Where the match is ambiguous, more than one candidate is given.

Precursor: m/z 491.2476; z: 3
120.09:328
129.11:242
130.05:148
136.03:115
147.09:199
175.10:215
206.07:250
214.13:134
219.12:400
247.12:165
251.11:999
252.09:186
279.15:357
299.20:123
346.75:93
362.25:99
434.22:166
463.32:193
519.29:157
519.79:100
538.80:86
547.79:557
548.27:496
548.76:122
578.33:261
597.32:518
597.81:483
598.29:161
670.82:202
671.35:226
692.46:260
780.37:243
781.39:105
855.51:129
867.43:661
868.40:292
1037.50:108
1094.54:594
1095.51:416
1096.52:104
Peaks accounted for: 147.09 = y1+, 362.25 = y3+, 463.32 = y4+, 578.33 = y5+, 780.37 = y6+, 867.43 = y7+, 434.22 = y7++, 1037.50 = y9+, 519.29 = y9++, 1094.54 = y10+, 547.79 = y10++, 597.32 = y11++, 670.82 = y12++, 279.15 = b2+, 692.46 = b7+, 129.11 = y1-H2O+, 538.80 = y10-H2O++, 251.11 = a2+, 346.75 = b7++ or y9+++, 120.09 = immonium F, 781.39 = y6+ isotope, 868.40 = y7+ isotope, 1095.51 = y10+ isotope
Peptide: MFVGGLSW[Oxidation]DTSKK - probable, 90%
Modifications: oxidation on W8
Calculated monoisotopic mass: 1470.7177 Da
Mass error: +2.2 ppm
Explained intensity: 67%
Bond coverage: 10 of 12
Species: Homo sapiens
Order not fixed by the main ion series: G5-L6, S11-K12

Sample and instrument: The analysed material came from Homo sapiens. The peptides come from proteins digested with trypsin. Mass spectrometer: Orbitrap Fusion Lumos. Fragmentation method: HCD. Fragment m/z values are accurate only to about 0.5.